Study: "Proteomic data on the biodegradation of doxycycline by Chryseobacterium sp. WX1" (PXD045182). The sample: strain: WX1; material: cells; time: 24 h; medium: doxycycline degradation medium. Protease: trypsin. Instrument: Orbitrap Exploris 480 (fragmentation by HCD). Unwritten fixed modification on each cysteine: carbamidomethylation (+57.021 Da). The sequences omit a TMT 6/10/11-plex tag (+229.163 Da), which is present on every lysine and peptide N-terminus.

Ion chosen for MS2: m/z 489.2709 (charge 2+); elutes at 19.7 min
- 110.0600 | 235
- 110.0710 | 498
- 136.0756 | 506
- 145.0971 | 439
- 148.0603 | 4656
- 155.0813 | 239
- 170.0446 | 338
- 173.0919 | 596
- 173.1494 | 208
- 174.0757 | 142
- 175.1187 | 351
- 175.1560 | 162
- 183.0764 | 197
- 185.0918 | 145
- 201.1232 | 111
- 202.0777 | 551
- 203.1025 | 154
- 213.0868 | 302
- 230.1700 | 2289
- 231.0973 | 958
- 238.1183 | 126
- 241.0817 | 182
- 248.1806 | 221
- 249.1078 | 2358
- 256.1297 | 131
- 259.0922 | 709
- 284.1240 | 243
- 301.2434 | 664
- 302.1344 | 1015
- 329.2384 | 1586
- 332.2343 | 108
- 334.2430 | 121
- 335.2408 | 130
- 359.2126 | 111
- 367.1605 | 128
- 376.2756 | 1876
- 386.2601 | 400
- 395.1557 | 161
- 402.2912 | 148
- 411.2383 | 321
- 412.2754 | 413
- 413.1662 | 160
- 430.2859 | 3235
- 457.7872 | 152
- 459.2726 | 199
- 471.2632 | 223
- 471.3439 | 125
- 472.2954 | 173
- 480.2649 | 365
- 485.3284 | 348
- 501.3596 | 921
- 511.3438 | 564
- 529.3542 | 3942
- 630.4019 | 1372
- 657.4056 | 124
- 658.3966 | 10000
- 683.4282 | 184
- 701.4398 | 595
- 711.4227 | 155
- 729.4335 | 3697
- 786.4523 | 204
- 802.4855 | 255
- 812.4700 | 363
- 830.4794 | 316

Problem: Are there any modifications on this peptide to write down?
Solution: Nope.

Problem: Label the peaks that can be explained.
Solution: 658.3966 is b4 | 148.0603 is y1 | 529.3542 is b3 | 729.4335 is b5 | 430.2859 is b2 | 249.1078 is y2 | 230.1700 is intact tag | 329.2384 is b1 | 630.4019 is a4 | 302.1344 is y3-H2O | 231.0973 is y2-H2O | 501.3596 is a3 | 301.2434 is a1 | 173.0919 is int. AT | 701.4398 is a5 | 511.3438 is b3-H2O | 145.0971 is int. AT-CO | 412.2754 is b2-H2O | 480.2649 is p-H2O^2 | 812.4700 is b6-H2O | 830.4794 is b6 | 802.4855 is a6 | 155.0813 is int. AT-H2O | 711.4227 is b5-H2O | 402.2912 is a2 | 201.1232 is int. TV

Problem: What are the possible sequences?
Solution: VTVEATE (confident, 99%)

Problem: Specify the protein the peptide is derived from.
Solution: Uncharacterized protein (EG352_20525, A0A1Z3VX22, Chryseobacterium indologenes), residues 48 to 54; number of other genes with the same peptide: 8.

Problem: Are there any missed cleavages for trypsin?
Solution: No, none.

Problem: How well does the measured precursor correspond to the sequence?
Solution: m/z (calc) = 489.2713; error = -0.8 ppm.

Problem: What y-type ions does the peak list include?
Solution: y1 and y2.